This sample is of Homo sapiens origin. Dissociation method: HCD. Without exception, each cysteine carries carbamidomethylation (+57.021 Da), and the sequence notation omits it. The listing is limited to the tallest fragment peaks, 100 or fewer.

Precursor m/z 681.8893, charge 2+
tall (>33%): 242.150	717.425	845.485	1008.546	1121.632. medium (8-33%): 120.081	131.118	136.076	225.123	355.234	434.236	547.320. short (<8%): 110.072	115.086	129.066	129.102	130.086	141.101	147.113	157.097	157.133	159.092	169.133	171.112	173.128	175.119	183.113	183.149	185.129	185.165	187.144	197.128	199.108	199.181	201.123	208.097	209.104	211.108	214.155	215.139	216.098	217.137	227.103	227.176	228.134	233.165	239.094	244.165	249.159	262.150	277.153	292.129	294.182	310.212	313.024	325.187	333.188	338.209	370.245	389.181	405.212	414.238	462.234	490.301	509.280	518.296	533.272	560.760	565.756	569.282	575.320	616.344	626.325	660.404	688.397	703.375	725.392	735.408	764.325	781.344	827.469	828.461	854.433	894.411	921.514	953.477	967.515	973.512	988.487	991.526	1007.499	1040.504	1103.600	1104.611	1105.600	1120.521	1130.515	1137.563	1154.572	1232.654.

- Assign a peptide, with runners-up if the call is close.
  LQIYQGILTASR
Confidence: 0.99

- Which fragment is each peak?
  Y immonium	136.076
internal GI	171.112
y1	175.119
internal LT-CO	187.144
internal LT-H2O	197.128
internal IL-CO	199.181
a2	214.155
internal LT	215.139
b2-NH3	225.123
internal IL	227.176
b2	242.150
internal IY-CO	249.159
y2	262.150
internal IY	277.153
internal YQ	292.129
y3	333.188
b3-NH3	338.209
b3	355.234
internal QIY	405.212
y8-H2O^2	414.238
y4	434.236
internal IYQG	462.234
a4	490.301
b4	518.296
internal QIYQ	533.272
y5	547.320
y11-H2O^2	616.344
y6	660.404
b6	703.375
y7	717.425
y8-H2O	827.469
y8-NH3	828.461
y8	845.485
y9-NH3	991.526
y9	1008.546
y10-NH3	1104.611
y10	1121.632
y11-NH3	1232.654

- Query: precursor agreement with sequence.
  From the calculated m/z, 681.8906, an error of -1.9 ppm follows.

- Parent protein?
  Protein phosphatase Slingshot homolog 3 (SSH3, Q8TE77), residues 460 to 471.

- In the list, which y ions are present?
  y1, y2, y3, y4, y5, y6, y7, y8, y9 and y10.